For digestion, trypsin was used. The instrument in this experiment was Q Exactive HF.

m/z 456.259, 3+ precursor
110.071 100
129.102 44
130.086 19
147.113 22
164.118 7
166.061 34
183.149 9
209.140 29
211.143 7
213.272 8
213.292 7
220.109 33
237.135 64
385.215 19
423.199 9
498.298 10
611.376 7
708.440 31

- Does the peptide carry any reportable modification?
  Nope.

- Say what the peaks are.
  m/z 110.071: imm. H
m/z 237.135: b2
m/z 129.102: y1-H2O
m/z 708.440: y6
m/z 209.140: a2
m/z 147.113: y1
m/z 130.086: y1-NH3
m/z 385.215: y3
m/z 498.298: y4
m/z 183.149: internal-PL-CO
m/z 423.199: internal-HVAD
m/z 211.143: internal-PL
m/z 611.376: y5

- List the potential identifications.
  VHVADHPLITHK
Confidence in the match: 99%

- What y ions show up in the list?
  y1, y3, y4, y5 and y6.

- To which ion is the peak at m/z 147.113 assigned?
  m/z 147.113 is identified as y1, representing the last residue (K), charge 1+.